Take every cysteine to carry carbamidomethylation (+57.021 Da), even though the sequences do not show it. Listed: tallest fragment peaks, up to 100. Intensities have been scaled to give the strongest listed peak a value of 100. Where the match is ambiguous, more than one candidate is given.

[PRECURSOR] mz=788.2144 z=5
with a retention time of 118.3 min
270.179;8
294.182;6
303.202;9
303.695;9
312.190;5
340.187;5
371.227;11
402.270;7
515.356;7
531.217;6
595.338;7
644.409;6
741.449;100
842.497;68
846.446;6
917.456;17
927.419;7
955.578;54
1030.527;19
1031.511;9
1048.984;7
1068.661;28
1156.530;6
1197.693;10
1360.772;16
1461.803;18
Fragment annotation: y_3 +GVK = 303.202; y_4 +V = 402.270; y_5 +L = 515.356; y_7 +PE = 741.449; y_7++ = 371.227; y_8 +T = 842.497; y_9 +I = 955.578; y_10 +I = 1068.661; y_11 +E = 1197.693; y_12 +Y = 1360.772; y_13 +T = 1461.803; b_3 +AVV = 270.179; b_12 = 1156.530; int(PLT-H2O) = 294.182; int(PLT) = 312.190; int(PEL) = 340.187
What it could be:
- AVVGGNAFSHESGIHQDGFLKNPLTYEIITPELVGVK | 90%
Mods: none | Chemical formula: C179H278N46O54 | Bond coverage: 12 of 36 | From protein: 2-isopropylmalate synthase (leuA, A0AAX1K392) | Position in protein: 285-321 | Taxon: Streptococcus mutans | Measured neutral mass: 3936.036 Da

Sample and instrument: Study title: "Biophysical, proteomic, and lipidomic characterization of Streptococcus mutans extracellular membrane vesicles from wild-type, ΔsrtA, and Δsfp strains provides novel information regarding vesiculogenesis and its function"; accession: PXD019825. This sample is of Streptococcus mutans serotype C origin. The protein sample was treated with trypsin for digestion. Note that the instrument was Q Exactive HF.